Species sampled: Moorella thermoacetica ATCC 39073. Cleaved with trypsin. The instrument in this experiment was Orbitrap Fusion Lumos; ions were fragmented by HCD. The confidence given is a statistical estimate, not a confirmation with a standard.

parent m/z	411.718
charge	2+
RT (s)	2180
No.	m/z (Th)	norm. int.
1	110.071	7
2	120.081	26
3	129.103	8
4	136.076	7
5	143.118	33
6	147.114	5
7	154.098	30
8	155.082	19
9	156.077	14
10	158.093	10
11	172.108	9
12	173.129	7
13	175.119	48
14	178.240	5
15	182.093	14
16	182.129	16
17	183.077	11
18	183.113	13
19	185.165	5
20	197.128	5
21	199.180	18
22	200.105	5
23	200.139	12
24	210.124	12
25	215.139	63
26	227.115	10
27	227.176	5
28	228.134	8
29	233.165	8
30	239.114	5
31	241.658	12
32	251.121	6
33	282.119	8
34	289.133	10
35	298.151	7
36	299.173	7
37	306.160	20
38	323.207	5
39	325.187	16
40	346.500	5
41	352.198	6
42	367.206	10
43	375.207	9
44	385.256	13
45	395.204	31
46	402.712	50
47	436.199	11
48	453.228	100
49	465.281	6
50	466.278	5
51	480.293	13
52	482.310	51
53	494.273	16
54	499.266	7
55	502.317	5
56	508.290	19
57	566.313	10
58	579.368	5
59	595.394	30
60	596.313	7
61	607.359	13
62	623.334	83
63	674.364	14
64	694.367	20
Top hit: QAGIFMR (99%)
Elemental formula: C36H59N11O9S | Calculated mass: 821.4218 Da | Matched intensity: 41%
Fragment assignments: y3 at 453.228 | y5 at 623.334 | p-H2O++ at 402.712 | y1 at 175.119 | imm. F at 120.081 | y6 at 694.367 | y2 at 306.160 | b2-H2O at 182.093 | b2-NH3 at 183.077 | y3-NH3 at 436.199 | y2-NH3 at 289.133 | y1-NH3 at 158.093 | y4 at 566.313 | a2 at 172.108 | b5-H2O at 499.266 | b4-H2O at 352.198 | b3-H2O at 239.114 | b2 at 200.105